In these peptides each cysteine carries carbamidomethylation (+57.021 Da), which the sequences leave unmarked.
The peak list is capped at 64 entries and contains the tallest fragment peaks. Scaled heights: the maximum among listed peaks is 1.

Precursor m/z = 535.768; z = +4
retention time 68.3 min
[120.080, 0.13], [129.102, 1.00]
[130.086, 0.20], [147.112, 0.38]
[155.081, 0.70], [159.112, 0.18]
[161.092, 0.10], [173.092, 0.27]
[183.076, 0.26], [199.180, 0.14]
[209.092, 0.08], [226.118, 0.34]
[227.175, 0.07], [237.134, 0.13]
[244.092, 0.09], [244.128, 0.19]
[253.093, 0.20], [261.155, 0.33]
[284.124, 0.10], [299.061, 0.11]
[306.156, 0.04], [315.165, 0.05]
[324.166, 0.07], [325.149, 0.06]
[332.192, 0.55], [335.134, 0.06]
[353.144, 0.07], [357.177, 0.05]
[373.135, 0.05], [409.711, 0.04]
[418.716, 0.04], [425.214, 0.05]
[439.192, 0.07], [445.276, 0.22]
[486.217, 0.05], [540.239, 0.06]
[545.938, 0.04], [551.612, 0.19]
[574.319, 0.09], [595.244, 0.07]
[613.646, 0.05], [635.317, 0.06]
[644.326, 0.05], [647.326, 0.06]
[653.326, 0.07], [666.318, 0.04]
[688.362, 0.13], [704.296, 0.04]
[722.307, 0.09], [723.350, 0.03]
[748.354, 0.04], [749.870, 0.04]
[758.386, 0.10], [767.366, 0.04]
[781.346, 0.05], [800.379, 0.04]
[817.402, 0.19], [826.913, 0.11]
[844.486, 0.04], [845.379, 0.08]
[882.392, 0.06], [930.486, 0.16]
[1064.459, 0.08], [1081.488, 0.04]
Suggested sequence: EATSVHDLNDKLENEIANK
Estimated confidence: near certain, 99%
Competing matches: -
Molecular formula: C89H146N26O35; Explained intensity: 67%; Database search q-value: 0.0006; Observed mass: 2139.043 Da; Order not fixed by the main ion series: E1-A2, S4-V5, D7-L8, N9-K11
Assigned peaks:
129.10  y1-H2O
332.19  y3
147.11  y1
261.16  y2
173.09  a2
183.08  b2-H2O
445.28  y4
253.09  internal HD
130.09  y1-NH3
244.13  y2-NH3
817.40  y7
551.61  y14³⁺
930.49  y8
237.13  internal VH
688.36  y6
826.91  y14²⁺
284.12  b3-H2O
758.39  y13²⁺
244.09  internal EN
574.32  y5
722.31  b7-H2O
1064.46  b10-H2O
653.33  b12-H2O²⁺
439.19  internal SVHD
324.17  internal SVH
647.33  y17³⁺
613.65  y16³⁺
644.33  y11²⁺
315.17  y3-NH3
373.14  internal ENE
486.22  internal LENE
357.18  internal LEN
425.21  internal TSVH
306.16  internal SVH-H2O
800.38  y7-NH3
749.87  y13-NH3²⁺

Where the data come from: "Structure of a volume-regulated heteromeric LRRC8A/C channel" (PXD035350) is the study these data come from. Species in the dataset: Homo sapiens and Mus musculus. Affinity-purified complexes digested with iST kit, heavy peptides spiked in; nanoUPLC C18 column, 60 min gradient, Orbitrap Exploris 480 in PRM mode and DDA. Enzyme used for proteolysis: trypsin. Run on Orbitrap Exploris 480.